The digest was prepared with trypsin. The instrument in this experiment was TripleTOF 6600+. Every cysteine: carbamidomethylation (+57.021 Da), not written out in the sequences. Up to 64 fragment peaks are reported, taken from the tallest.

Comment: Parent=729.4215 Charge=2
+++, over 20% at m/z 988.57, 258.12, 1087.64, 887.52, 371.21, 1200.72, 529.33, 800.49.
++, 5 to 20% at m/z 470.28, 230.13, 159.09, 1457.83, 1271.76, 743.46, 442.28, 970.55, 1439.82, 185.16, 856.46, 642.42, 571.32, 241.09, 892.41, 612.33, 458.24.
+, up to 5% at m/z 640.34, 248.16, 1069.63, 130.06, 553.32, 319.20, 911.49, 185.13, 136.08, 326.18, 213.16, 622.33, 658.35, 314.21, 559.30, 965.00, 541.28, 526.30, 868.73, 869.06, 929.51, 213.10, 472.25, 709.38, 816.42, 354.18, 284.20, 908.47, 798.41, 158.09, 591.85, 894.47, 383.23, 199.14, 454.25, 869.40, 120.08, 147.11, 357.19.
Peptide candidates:
#1 WAIVTSGTLPLATK [very strong, 99%]
Mods: none; Calculated monoisotopic mass: 1456.8290 Da; Precursor error: -0.4 ppm; Matched intensity: 85%; Bond coverage: 12 of 13; Measured neutral mass: 1456.828 Da
Peak labels:
ion	m/z
y1	147.11
imm. W	159.09
int(AI)	185.13
int(IV-28)	185.16
int(IV)	213.16
a2	230.13
y2	248.16
b2	258.12
int(IVT)	314.21
y3	319.20
b3	371.21
int(PLAT)	383.23
a4	442.28
b4	470.28
y5	529.33
b5-18	553.32
b5	571.32
y12-18^2+	591.85
b6-18	640.34
y6	642.42
b6	658.35
y7	743.46
b8-18	798.41
y8	800.49
b8	816.42
y9	887.52
b9-18	911.49
b9	929.51
y10-18	970.55
y10	988.57
y11-18	1069.63
y11	1087.64
y12	1200.72
y13	1271.76
prec	1457.83